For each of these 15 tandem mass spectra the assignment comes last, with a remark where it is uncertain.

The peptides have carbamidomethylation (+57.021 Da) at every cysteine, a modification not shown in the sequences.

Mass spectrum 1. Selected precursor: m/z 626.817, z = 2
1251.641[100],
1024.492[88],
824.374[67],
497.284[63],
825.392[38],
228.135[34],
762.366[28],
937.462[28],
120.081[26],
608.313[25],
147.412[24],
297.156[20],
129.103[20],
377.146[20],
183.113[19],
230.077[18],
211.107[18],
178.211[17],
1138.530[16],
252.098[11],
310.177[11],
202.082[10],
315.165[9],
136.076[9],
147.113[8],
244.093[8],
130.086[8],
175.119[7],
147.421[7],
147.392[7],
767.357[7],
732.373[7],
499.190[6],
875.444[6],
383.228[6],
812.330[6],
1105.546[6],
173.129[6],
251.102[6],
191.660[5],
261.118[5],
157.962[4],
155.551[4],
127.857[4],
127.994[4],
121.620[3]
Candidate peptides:
#1 LNSLGNDDLYK selected as M+1 | confident
Ion assignments:
m/z 147.113: y1+ +K
m/z 310.177: y2+ +Y
m/z 767.357: y6+
m/z 824.374: y7+ +G
m/z 937.462: y8+ +L
m/z 1024.492: y9+ +S
m/z 1138.530: y10+ +N
m/z 228.135: b2+ +LN
m/z 315.165: b3+ +S
m/z 129.103: y1-H2O+
m/z 130.086: y1-NH3+
m/z 211.107: b2-NH3+
m/z 297.156: b3-H2O+
m/z 812.330: b8-NH3+
m/z 136.076: imm(Y)

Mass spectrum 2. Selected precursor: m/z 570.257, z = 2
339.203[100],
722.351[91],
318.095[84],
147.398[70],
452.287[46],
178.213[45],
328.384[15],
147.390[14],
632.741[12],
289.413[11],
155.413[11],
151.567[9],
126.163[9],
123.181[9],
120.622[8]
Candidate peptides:
#1 SDDVWSSSQK selected as M+1 | possible
Ion assignments:
m/z 722.351: y6+
m/z 318.095: b3+ +SDD

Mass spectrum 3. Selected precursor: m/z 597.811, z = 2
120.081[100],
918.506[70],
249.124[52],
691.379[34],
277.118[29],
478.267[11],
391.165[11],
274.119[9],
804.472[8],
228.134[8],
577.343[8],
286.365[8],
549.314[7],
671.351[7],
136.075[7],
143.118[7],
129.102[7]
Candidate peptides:
#1 FENINVW[Dioxidation]LK | probable
Ion assignments:
m/z 478.267: y3+ +W[Dioxidation]LK
m/z 577.343: y4+ +V
m/z 691.379: y5+ +N
m/z 804.472: y6+ +I
m/z 918.506: y7+ +N
m/z 277.118: b2+ +FE
m/z 391.165: b3+ +N
m/z 129.102: y1-H2O+
m/z 249.124: a2+
m/z 228.134: NI internal
m/z 120.081: imm(F)

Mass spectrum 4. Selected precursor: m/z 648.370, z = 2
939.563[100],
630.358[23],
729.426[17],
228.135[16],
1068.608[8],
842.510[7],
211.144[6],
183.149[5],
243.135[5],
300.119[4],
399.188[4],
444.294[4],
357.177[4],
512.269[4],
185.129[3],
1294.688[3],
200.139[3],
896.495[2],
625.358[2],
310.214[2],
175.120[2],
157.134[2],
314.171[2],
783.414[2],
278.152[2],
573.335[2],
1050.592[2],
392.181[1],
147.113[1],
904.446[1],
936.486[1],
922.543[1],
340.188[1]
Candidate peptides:
#1 [Carbamyl]-ALEPLVGEGLVR | probable
Ion assignments:
m/z 175.120: y1+ +R
m/z 444.294: y4+ +GLV
m/z 573.335: y5+ +E
m/z 630.358: y6+ +G
m/z 729.426: y7+ +V
m/z 842.510: y8+ +L
m/z 939.563: y9+ +P
m/z 1068.608: y10+ +E
m/z 228.135: b2+ +[Carbamyl]-AL
m/z 357.177: b3+ +E
m/z 922.543: y9-NH3+
m/z 1050.592: y10-H2O+
m/z 200.139: a2+
m/z 183.149: PL-CO internal
m/z 211.144: PL internal
m/z 243.135: LE internal
m/z 310.214: PLV internal
m/z 340.188: LEP internal

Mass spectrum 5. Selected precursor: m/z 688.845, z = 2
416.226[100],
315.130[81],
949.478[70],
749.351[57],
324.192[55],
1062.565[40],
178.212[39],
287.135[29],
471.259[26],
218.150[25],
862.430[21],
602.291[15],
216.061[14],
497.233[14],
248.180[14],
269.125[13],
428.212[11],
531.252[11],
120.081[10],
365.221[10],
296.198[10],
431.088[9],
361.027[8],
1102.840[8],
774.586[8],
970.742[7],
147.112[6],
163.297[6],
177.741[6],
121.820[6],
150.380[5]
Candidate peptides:
#1 [Carbamyl]-DGVLSLFADPSGR | probable
Ion assignments:
m/z 416.226: y4+
m/z 531.252: y5+ +D
m/z 602.291: y6+ +A
m/z 749.351: y7+ +F
m/z 862.430: y8+ +L
m/z 949.478: y9+ +S
m/z 1062.565: y10+ +L
m/z 216.061: b2+ +[Carbamyl]-DG
m/z 315.130: b3+ +V
m/z 428.212: b4+ +L
m/z 497.233: b5-H2O+
m/z 287.135: a3+
m/z 120.081: imm(F)

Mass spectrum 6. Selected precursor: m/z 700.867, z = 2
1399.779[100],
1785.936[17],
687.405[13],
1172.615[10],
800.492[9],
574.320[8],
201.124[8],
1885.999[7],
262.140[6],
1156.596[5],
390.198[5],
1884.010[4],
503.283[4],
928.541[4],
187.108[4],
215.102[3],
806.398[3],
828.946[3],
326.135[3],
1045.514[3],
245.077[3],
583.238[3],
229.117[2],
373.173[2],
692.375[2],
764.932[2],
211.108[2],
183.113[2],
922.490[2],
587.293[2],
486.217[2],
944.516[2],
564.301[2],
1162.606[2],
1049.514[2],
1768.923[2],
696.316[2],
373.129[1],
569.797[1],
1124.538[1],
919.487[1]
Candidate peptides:
#1 EVDEQILAIQN[Deamidated]K | confident
Ion assignments:
m/z 262.140: y2+ +N[Deamidated]K
m/z 390.198: y3+ +Q
m/z 503.283: y4+ +I
m/z 574.320: y5+ +A
m/z 687.405: y6+ +L
m/z 800.492: y7+ +I
m/z 928.541: y8+ +Q
m/z 1172.615: y10+ +DE
m/z 229.117: b2+ +EV
m/z 373.173: y3-NH3+
m/z 211.108: b2-H2O+
m/z 326.135: b3-H2O+
m/z 583.238: b5-H2O+
m/z 696.316: b6-H2O+
m/z 201.124: a2+
m/z 486.217: DEQI internal

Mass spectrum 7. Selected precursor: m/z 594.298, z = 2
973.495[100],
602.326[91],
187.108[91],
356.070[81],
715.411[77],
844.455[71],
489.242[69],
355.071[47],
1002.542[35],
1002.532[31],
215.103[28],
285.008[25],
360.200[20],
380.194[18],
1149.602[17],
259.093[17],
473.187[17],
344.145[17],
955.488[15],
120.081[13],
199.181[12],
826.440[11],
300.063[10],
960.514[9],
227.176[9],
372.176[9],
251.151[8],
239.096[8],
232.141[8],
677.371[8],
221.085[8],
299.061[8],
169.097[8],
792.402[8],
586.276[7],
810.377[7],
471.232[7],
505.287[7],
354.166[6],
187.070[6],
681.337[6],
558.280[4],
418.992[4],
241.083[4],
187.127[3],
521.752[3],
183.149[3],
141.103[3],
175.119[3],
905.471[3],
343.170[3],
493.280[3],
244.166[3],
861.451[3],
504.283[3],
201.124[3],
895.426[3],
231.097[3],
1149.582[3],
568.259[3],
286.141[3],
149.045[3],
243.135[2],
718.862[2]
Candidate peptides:
#1 [Formyl]-SVEELIEQGR | probable
Ion assignments:
m/z 175.119: y1+ +R
m/z 232.141: y2+ +G
m/z 360.200: y3+ +Q
m/z 489.242: y4+ +E
m/z 602.326: y5+ +I
m/z 715.411: y6+ +L
m/z 844.455: y7+ +E
m/z 973.495: y8+ +E
m/z 215.103: b2+ +[Formyl]-SV
m/z 344.145: b3+ +E
m/z 473.187: b4+ +E
m/z 586.276: b5+ +L
m/z 343.170: y3-NH3+
m/z 471.232: y4-H2O+
m/z 826.440: y7-H2O+
m/z 955.488: y8-H2O+
m/z 568.259: b5-H2O+
m/z 187.108: a2+
m/z 558.280: a5+
m/z 199.181: LI-CO internal
m/z 227.176: LI internal
m/z 231.097: EE-CO internal
m/z 241.083: EE-H2O internal
m/z 243.135: EL internal
m/z 259.093: EE internal
m/z 354.166: EEL-H2O internal
m/z 372.176: EEL internal

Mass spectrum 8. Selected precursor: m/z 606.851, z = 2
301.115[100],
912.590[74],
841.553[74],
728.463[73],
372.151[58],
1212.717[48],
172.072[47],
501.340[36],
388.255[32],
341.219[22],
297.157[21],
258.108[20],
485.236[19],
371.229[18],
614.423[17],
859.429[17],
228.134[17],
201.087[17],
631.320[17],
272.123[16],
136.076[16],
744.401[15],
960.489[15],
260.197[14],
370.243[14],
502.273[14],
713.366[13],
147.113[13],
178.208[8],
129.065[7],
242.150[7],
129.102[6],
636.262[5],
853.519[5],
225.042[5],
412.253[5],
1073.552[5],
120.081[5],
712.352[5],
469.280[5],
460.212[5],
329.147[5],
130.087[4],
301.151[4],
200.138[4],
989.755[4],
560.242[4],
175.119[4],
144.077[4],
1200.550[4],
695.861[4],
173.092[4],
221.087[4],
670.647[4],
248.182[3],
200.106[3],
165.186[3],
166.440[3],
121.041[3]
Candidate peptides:
#1 [Carbamyl]-GAEALNLIQLK | probable
Ion assignments:
m/z 147.113: y1+ +K
m/z 260.197: y2+ +L
m/z 388.255: y3+ +Q
m/z 501.340: y4+ +I
m/z 614.423: y5+ +L
m/z 728.463: y6+ +N
m/z 841.553: y7+ +L
m/z 912.590: y8+ +A
m/z 172.072: b2+ +[Carbamyl]-GA
m/z 301.115: b3+ +E
m/z 372.151: b4+ +A
m/z 485.236: b5+ +L
m/z 129.102: y1-H2O+
m/z 130.087: y1-NH3+
m/z 370.243: y3-H2O+
m/z 371.229: y3-NH3+
m/z 144.077: a2+
m/z 173.092: AE-CO internal
m/z 200.138: LN-CO internal
m/z 201.087: AE internal
m/z 228.134: LN internal
m/z 242.150: IQ internal
m/z 272.123: AEA internal
m/z 341.219: LNL internal
m/z 412.253: ALNL internal
m/z 469.280: NLIQ internal

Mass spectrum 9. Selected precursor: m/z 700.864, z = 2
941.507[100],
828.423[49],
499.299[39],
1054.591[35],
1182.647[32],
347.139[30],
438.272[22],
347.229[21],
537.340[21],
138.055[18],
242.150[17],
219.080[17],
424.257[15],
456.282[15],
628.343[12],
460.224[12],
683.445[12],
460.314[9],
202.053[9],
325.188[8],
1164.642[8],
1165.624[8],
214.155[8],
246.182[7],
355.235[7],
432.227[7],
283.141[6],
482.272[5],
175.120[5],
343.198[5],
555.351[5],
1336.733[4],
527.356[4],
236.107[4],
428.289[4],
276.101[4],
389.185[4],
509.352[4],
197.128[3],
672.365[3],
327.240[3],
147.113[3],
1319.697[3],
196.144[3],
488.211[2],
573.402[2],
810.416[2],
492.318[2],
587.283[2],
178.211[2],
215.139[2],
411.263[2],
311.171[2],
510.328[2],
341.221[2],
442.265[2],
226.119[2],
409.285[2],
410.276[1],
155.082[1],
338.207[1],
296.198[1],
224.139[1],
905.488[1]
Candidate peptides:
#1 AM[Oxidation]QILEAEPQVR | confident
Ion assignments:
m/z 175.120: y1+ +R
m/z 499.299: y4+ +PQV
m/z 628.343: y5+ +E
m/z 828.423: y7+ +EA
m/z 941.507: y8+ +L
m/z 1054.591: y9+ +I
m/z 1182.647: y10+ +Q
m/z 219.080: b2+ +AM[Oxidation]
m/z 347.139: b3+ +Q
m/z 460.224: b4+ +I
m/z 482.272: y4-NH3+
m/z 810.416: y7-H2O+
m/z 1164.642: y10-H2O+
m/z 1165.624: y10-NH3+
m/z 155.082: b2-CH4SO+
m/z 283.141: b3-CH4SO+
m/z 432.227: a4+
m/z 214.155: QI-CO internal
m/z 226.119: PQ internal
m/z 242.150: QI internal
m/z 276.101: M[Oxidation]Q internal
m/z 325.188: PQV internal
m/z 355.235: QIL internal
m/z 389.185: M[Oxidation]QI internal

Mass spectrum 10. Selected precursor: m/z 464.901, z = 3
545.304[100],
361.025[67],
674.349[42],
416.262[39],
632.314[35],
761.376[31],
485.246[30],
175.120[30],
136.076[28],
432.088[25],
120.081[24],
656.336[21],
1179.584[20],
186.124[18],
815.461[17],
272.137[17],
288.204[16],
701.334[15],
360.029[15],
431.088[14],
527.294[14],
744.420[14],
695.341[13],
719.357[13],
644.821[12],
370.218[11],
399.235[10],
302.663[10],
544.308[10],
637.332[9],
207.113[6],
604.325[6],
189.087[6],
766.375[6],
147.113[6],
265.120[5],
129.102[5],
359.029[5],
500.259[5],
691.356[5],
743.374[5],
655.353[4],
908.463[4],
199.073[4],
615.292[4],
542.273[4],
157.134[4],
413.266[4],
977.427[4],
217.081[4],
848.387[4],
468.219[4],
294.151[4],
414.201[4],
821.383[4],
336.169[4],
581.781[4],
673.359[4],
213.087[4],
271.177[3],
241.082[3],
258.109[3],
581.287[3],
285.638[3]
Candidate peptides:
#1 NVRN[Deamidated]FSEEQLR | probable
#2 N[Deamidated]VRNFSEEQLR | unlikely
These differ only in where the modification sits.
Ion assignments (top candidate):
m/z 175.120: y1+ +R
m/z 288.204: y2+ +L
m/z 416.262: y3+ +Q
m/z 545.304: y4+ +E
m/z 674.349: y5+ +E
m/z 761.376: y6+ +S
m/z 908.463: y7+ +F
m/z 1179.584: y9+ +RN[Deamidated]
m/z 370.218: b3+ +NVR
m/z 485.246: b4+ +N[Deamidated]
m/z 632.314: b5+ +F
m/z 719.357: b6+ +S
m/z 848.387: b7+ +E
m/z 977.427: b8+ +E
m/z 271.177: y2-NH3+
m/z 399.235: y3-NH3+
m/z 527.294: y4-H2O+
m/z 656.336: y5-H2O+
m/z 743.374: y6-H2O+
m/z 581.287: y9-H2O++
m/z 581.781: y9-NH3++
m/z 468.219: b4-NH3+
m/z 615.292: b5-NH3+
m/z 701.334: b6-H2O+
m/z 186.124: a2+
m/z 691.356: a6+
m/z 189.087: SE-CO internal
m/z 199.073: SE-H2O internal
m/z 217.081: SE internal
m/z 258.109: EQ internal
m/z 272.137: RN[Deamidated] internal
m/z 120.081: imm(F)

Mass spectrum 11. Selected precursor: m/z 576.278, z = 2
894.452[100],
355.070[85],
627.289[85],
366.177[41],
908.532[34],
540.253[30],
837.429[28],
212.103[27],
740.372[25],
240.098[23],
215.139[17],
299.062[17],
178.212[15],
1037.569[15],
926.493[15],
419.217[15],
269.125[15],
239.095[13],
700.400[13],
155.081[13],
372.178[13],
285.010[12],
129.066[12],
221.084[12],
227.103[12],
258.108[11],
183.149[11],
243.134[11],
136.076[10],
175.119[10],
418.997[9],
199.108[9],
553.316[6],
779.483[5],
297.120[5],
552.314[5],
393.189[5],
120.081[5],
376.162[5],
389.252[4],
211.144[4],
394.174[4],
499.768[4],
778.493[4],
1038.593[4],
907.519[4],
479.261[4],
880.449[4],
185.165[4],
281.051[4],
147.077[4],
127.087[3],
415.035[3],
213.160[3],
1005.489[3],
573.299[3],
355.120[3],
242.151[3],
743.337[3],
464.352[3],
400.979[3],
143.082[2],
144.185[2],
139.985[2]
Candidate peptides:
#1 EQGPLSFW[Dioxidation]R | probable
Ion assignments:
m/z 175.119: y1+ +R
m/z 393.189: y2+ +W[Dioxidation]
m/z 540.253: y3+ +F
m/z 627.289: y4+ +S
m/z 740.372: y5+ +L
m/z 837.429: y6+ +P
m/z 419.217: y6++
m/z 894.452: y7+ +G
m/z 258.108: b2+ +EQ
m/z 376.162: y2-NH3+
m/z 1005.489: y8-NH3+
m/z 240.098: b2-H2O+
m/z 297.120: b3-H2O+
m/z 394.174: b4-H2O+
m/z 127.087: GP-CO internal
m/z 155.081: GP internal
m/z 183.149: PL-CO internal
m/z 211.144: PL internal
m/z 120.081: imm(F)

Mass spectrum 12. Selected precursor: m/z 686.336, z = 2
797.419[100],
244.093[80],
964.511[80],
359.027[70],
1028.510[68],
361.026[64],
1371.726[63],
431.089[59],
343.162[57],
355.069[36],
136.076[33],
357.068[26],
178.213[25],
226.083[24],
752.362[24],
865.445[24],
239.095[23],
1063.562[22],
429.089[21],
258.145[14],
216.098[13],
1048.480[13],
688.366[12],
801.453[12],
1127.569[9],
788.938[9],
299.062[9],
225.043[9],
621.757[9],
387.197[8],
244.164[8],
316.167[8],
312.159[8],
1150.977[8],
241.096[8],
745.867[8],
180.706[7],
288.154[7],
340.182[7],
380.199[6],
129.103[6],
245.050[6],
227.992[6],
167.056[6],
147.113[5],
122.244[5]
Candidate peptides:
#1 NEVYLDTLTM[Oxidation]R selected as M+1 | likely
Ion assignments:
m/z 752.362: y6+
m/z 865.445: y7+ +L
m/z 1028.510: y8+ +Y
m/z 1127.569: y9+ +V
m/z 244.093: b2+ +NE
m/z 343.162: b3+ +V
m/z 688.366: y6-CH4SO+
m/z 964.511: y8-CH4SO+
m/z 226.083: b2-H2O+
m/z 216.098: a2+
m/z 136.076: imm(Y)

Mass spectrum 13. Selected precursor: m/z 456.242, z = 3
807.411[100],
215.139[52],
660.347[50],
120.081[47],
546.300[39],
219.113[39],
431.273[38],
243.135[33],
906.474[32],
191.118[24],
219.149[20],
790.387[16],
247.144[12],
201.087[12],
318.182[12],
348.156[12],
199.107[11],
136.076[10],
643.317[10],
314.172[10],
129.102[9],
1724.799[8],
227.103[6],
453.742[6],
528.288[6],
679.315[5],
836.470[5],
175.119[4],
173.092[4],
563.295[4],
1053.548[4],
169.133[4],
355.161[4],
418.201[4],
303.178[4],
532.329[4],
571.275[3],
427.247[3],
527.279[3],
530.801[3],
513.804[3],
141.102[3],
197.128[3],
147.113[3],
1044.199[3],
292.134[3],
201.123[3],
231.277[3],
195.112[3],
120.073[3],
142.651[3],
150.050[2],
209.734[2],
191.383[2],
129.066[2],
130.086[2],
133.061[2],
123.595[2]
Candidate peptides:
#1 LEAFVFNN[Deamidated]GARK | confident
Ion assignments:
m/z 147.113: y1+ +K
m/z 431.273: y4+ +GAR
m/z 546.300: y5+ +N[Deamidated]
m/z 660.347: y6+ +N
m/z 807.411: y7+ +F
m/z 906.474: y8+ +V
m/z 453.742: y8++
m/z 1053.548: y9+ +F
m/z 527.279: y9++
m/z 243.135: b2+ +LE
m/z 314.172: b3+ +A
m/z 129.102: y1-H2O+
m/z 130.086: y1-NH3+
m/z 643.317: y6-NH3+
m/z 790.387: y7-NH3+
m/z 215.139: a2+
m/z 129.066: GA internal
m/z 173.092: EA-CO internal
m/z 191.118: AF-CO internal
m/z 201.087: EA internal
m/z 219.113: AF internal
m/z 219.149: FV-CO internal
m/z 247.144: FV internal
m/z 318.182: AFV internal
m/z 348.156: EAF internal
m/z 120.081: imm(F)

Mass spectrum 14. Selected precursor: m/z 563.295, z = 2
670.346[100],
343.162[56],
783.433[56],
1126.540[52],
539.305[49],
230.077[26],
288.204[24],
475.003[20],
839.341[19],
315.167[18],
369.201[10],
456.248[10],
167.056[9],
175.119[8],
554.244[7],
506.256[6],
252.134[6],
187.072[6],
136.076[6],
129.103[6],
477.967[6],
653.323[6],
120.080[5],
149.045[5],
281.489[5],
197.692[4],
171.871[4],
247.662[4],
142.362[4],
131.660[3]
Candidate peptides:
#1 [Carbamyl]-GELIMGIGHR | probable
Ion assignments:
m/z 175.119: y1+ +R
m/z 369.201: y3+ +GH
m/z 539.305: y5+ +GI
m/z 670.346: y6+ +M
m/z 783.433: y7+ +I
m/z 230.077: b2+ +[Carbamyl]-GE
m/z 343.162: b3+ +L
m/z 456.248: b4+ +I
m/z 653.323: y6-NH3+
m/z 315.167: a3+

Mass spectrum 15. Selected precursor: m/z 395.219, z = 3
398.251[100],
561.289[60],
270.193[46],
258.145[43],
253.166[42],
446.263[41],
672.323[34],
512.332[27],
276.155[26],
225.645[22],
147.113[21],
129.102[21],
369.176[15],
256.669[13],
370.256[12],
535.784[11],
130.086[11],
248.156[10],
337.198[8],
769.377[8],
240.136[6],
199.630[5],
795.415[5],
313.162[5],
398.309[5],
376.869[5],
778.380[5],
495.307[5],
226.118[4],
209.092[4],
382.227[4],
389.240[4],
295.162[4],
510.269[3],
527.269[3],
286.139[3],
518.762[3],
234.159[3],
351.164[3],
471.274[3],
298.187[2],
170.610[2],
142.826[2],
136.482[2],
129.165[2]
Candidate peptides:
#1 LRQPQN[Deamidated]GIEK | confident
Ion assignments:
m/z 147.113: y1+ +K
m/z 276.155: y2+ +E
m/z 389.240: y3+ +I
m/z 446.263: y4+ +G
m/z 561.289: y5+ +N[Deamidated]
m/z 535.784: y9++
m/z 270.193: b2+ +LR
m/z 398.251: b3+ +Q
m/z 199.630: b3++
m/z 495.307: b4+ +P
m/z 248.156: b4++
m/z 795.415: b7+ +QN[Deamidated]G
m/z 129.102: y1-H2O+
m/z 130.086: y1-NH3+
m/z 258.145: y2-H2O+
m/z 672.323: y6-NH3+
m/z 769.377: y7-NH3+
m/z 527.269: y9-NH3++
m/z 253.166: b2-NH3+
m/z 778.380: b7-NH3+
m/z 510.269: b9-H2O++
m/z 370.256: a3+
m/z 226.118: QP internal
m/z 286.139: N[Deamidated]GI internal

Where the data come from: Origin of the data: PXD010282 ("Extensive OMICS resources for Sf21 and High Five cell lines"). Species in the dataset: Spodoptera frugiperda and Trichoplusia ni. Cleavage enzyme: trypsin. Fragment m/z values are singly charged equivalents where a charge could be assigned, and as recorded otherwise.